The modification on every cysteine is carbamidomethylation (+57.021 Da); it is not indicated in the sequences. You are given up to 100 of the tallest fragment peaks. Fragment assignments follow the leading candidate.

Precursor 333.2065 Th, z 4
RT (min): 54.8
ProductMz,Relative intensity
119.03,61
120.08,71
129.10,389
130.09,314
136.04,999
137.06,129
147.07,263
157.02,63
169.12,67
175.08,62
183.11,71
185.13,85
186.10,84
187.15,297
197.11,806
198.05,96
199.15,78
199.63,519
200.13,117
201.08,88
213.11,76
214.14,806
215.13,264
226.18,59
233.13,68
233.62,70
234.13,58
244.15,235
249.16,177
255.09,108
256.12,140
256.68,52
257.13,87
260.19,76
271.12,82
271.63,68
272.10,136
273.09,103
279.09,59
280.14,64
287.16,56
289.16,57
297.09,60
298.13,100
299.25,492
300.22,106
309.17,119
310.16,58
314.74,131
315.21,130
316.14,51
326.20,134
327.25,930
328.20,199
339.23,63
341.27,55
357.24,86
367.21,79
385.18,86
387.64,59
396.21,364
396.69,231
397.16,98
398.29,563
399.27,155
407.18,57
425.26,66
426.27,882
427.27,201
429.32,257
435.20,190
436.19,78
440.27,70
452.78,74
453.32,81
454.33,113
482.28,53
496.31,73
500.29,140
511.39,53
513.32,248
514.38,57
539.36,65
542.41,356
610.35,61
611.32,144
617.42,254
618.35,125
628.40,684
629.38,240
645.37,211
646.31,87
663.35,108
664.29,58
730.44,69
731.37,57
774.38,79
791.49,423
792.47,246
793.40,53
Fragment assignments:
y1	147.07
y2	260.19
y3	357.24
y4	513.32
y5	628.40
y5++	314.74
y6	791.49
y6++	396.21
y7++	452.78
b2	214.14
b3	327.25
b4	426.27
b5	539.36
y1-H2O	129.10
y3-H2O	339.23
y4-NH3	496.31
b2-NH3	197.11
b3-H2O	309.17
a3	299.25
Y immonium	136.04
b4 13C	427.27
y4 13C	514.38
y5 13C	629.38
y6 13C	792.47
Leading candidate: GRLVLYDRPLK
Confidence: secure, 99%
Mods: none
Intensity explained: 49%
Bonds covered: 9 of 10
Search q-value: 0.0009
Protein match: RNA-binding protein 15 (RBM15, Q96T37)
Location: 236-246
Taxon: Homo sapiens
Neutral mass: 1328.797 Da

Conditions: Sample source (organism): Homo sapiens. Proteins were digested with trypsin. The fragmentation method was HCD, and the measurements were made on Orbitrap Fusion Lumos. Fragment m/z values are accurate only to about 0.5.